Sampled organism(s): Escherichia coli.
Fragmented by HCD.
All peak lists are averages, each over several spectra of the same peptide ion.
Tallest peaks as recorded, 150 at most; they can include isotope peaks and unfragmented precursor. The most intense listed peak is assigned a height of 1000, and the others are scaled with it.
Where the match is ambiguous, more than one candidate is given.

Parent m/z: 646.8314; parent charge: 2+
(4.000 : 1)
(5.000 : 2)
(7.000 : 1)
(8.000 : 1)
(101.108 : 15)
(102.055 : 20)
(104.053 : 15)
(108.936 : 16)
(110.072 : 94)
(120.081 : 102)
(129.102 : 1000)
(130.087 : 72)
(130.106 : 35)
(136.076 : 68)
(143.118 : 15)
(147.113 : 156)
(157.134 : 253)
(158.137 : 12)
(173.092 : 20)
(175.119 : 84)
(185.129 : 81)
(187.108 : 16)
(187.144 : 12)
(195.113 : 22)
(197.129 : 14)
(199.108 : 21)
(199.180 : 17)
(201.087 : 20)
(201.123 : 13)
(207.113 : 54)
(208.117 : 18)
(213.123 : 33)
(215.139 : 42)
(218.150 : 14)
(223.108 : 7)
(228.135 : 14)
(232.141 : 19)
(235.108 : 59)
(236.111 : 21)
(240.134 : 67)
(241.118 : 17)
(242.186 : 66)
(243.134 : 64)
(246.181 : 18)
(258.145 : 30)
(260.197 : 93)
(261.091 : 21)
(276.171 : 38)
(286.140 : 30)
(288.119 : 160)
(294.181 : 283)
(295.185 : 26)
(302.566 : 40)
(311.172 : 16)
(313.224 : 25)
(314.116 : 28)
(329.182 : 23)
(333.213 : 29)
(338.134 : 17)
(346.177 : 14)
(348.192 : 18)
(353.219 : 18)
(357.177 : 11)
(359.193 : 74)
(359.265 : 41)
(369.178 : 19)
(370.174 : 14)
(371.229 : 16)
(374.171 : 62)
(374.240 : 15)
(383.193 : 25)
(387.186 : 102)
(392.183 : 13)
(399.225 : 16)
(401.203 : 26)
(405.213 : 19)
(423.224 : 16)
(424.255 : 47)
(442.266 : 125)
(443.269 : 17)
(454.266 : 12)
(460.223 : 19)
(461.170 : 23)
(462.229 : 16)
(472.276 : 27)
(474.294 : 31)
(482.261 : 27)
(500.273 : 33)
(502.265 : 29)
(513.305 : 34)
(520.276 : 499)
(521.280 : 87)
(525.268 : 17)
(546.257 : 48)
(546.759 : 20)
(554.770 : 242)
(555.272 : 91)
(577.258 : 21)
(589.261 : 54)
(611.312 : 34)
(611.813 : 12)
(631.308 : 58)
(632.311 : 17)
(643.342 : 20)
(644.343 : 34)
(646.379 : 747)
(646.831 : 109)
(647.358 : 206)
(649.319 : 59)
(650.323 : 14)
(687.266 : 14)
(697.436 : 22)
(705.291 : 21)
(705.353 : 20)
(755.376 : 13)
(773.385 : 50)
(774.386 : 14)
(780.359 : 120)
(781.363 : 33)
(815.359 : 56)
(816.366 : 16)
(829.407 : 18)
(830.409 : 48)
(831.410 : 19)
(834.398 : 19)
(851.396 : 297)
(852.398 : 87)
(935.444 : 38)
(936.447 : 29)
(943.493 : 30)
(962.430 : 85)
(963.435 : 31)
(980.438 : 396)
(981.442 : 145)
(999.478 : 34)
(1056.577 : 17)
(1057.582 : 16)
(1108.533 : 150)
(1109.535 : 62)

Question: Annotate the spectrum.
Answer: 147.113 (y1), 294.181 (y2), 423.224 (y3), 520.276 (y4), 649.319 (y5), 780.359 (y6), 851.396 (y7), 980.438 (y8), 1108.533 (y9), 554.770 (y9^2), 611.312 (y10^2), 185.129 (b2), 313.224 (b3), 442.266 (b4), 513.305 (b5), 644.343 (b6), 773.385 (b7), 999.478 (b9), 129.102 (y1-H2O), 130.087 (y1-NH3), 276.171 (y2-H2O), 405.213 (y3-H2O), 502.265 (y4-H2O), 631.308 (y5-H2O), 962.430 (y8-H2O), 546.257 (y9-NH3^2), 424.255 (b4-H2O), 755.376 (b7-H2O), 157.134 (a2), 646.831 (precursor^2), 173.092 (int. EA-CO), 201.087 (int. EA), 240.134 (int. KE-H2O), 242.186 (int. LK), 258.145 (int. KE), 261.091 (int. ME), 311.172 (int. KEA-H2O), 329.182 (int. KEA), 353.219 (int. LKE-H2O), 371.229 (int. LKE), 374.171 (int. PEF), 460.223 (int. KEAM), 461.170 (int. EAME), 101.108 (imm K), 102.055 (imm E), 104.053 (imm M), 120.081 (imm F), 130.106 (y1-H2O 13C), 158.137 (a2 13C), 295.185 (y2 13C), 443.269 (b4 13C), 521.280 (y4 13C), 546.759 (y9-NH3^2 13C), 555.272 (y9^2 13C), 611.813 (y10^2 13C), 632.311 (y5-H2O 13C), 650.323 (y5 13C), 774.386 (b7 13C), 781.363 (y6 13C), 852.398 (y7 13C), 963.435 (y8-H2O 13C), 981.442 (y8 13C), 1109.535 (y9 13C)

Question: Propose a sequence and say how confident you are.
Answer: ALKEAMEPEFK
Confidence: firm, 99%
Not ruled out: none found

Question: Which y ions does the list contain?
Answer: y1, y2, y3, y4, y5, y6, y7, y8, y9 and y10.

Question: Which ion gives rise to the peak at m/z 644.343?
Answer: That's b6 at m/z 644.343, in other words the first 6 residues (ALKEAM), charge 1+.

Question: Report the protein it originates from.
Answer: Serine hydroxymethyltransferase (glyA, P0A825), residues 275 to 285.